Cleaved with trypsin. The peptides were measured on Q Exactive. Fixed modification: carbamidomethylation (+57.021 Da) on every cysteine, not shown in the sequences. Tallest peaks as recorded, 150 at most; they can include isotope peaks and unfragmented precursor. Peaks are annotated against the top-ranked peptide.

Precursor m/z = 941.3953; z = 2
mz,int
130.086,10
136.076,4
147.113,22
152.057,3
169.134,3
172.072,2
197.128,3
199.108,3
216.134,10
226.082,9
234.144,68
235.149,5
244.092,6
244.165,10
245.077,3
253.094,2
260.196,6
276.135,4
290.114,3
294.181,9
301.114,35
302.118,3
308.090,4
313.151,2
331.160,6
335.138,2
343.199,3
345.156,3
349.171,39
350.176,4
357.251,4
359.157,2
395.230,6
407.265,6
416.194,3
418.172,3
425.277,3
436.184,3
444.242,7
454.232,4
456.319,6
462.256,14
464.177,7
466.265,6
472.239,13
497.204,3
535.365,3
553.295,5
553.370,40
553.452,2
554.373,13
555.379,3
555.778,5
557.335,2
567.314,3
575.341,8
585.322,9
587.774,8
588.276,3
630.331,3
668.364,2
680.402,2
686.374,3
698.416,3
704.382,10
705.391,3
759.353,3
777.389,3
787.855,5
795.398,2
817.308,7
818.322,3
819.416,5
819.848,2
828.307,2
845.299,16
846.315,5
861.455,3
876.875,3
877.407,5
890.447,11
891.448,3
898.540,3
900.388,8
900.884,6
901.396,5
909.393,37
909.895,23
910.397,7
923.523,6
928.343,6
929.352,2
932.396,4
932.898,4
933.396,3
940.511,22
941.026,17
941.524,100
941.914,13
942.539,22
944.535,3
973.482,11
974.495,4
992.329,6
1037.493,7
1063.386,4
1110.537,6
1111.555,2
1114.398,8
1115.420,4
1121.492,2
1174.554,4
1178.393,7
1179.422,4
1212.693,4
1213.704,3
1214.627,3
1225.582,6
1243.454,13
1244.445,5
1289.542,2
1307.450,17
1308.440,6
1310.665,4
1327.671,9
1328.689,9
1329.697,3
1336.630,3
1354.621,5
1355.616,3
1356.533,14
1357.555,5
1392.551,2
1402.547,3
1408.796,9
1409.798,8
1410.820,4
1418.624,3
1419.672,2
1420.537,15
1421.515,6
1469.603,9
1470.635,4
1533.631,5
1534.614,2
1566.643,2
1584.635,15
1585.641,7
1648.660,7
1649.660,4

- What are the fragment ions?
    147.113 y1
  234.144 y2
  349.171 y3
  462.256 y4
  575.341 y5
  704.382 y6
  819.416 y7
  890.447 y8
  1037.493 y9
  1174.554 y10
  587.774 y10^2
  1418.624 y12
  819.848 y14^2
  876.875 y15^2
  244.092 b2
  301.114 b3
  464.177 b4
  845.299 b7
  992.329 b8
  1063.386 b9
  1178.393 b10
  1307.450 b11
  1420.537 b12
  1533.631 b13
  1648.660 b14
  130.086 y1-17
  216.134 y2-18
  331.160 y3-18
  444.242 y4-18
  557.335 y5-18
  686.374 y6-18
  973.482 y9-64
  1110.537 y10-64
  555.778 y10-64^2
  787.855 y14-64^2
  226.082 b2-18
  928.343 b8-64
  1243.454 b11-64
  1356.533 b12-64
  1584.635 b14-64
  436.184 a4
  817.308 a7
  909.393 p-64^2
  932.396 p-18^2
  172.072 internal NG
  245.077 internal ED
  253.094 internal DH
  335.138 internal NGY
  136.076 imm. Y
  235.149 y2 isotope
  302.118 b3 isotope
  350.176 y3 isotope
  588.276 y10^2 isotope
  705.391 y6 isotope
  891.448 y8 isotope
  909.895 p-64^2 isotope
  910.397 p-64^2 2nd isotope
  929.352 b8-64 isotope
  932.898 p-18^2 isotope
  933.396 p-18^2 2nd isotope
  1585.641 b14-64 isotope
  1649.660 b14 isotope

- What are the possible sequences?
  [Acetyl]-SNGYEDHM[Oxidation]ADELIDSK (99%)

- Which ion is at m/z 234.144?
  m/z 234.144: y2, the last 2 residues (SK), charge 1+.

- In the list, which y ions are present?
  y1, y2, y3, y4, y5, y6, y7, y8, y9, y10, y12, y14 and y15.

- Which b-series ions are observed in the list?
  b2, b3, b4, b7, b8, b9, b10, b11, b12, b13 and b14.

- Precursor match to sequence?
  Referenced to the computed m/z of 941.3940, the error is +1.4 ppm.